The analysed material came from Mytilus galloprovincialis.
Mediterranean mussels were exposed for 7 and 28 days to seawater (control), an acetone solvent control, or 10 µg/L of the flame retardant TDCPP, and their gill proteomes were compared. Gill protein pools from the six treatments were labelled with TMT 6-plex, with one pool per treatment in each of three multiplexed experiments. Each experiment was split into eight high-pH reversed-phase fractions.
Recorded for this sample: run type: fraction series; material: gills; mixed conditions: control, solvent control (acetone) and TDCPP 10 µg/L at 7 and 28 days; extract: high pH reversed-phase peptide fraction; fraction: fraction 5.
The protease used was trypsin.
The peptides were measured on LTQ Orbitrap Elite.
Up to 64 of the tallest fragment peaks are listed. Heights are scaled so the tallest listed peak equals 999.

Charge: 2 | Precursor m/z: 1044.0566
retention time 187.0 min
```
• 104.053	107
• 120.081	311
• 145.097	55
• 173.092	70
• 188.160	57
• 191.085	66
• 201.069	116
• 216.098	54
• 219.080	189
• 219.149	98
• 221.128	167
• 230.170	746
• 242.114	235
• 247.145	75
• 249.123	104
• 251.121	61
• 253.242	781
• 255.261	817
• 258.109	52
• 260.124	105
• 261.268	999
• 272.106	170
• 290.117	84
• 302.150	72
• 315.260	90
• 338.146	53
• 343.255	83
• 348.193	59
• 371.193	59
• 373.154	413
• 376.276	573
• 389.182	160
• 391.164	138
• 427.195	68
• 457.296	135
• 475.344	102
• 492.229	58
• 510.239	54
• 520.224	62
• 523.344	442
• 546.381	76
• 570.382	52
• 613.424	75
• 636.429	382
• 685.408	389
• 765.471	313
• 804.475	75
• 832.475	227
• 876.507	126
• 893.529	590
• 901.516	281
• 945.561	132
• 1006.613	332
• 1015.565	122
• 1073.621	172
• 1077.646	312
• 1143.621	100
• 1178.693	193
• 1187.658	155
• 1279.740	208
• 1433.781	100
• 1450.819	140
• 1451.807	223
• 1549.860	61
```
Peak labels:
y1	376.28
y2	523.34
y3	636.43
y4	765.47
y5	893.53
y6	1006.61
y7	1077.65
y8	1178.69
y9	1279.74
y11	1450.82
b2	219.08
b3	290.12
b4	391.16
y5-NH3	876.51
y11-NH3	1433.78
b2-H2O	201.07
b3-H2O	272.11
b4-H2O	373.15
b5-H2O	520.22
a2	191.09
internal AT-CO	145.10
internal AT	173.09
internal NT	216.10
internal FV-CO	219.15
internal TF-CO	221.13
internal SAT-H2O	242.11
internal FV	247.15
internal TF	249.12
internal QE	258.11
internal SAT	260.12
internal TFV	348.19
internal IQE	371.19
Imm-M	104.05
Imm-F	120.08
intact tag	230.17
Hits: {"MSATFVGNTTAIQELFK(tmt)": "99%"}
Modified residues: a TMT 6/10/11-plex tag on K17
Error: +0.7 ppm
Matched intensity: 56%
From protein: Tubulin beta chain (MGAL_10B069054, A0A8B6BWE2)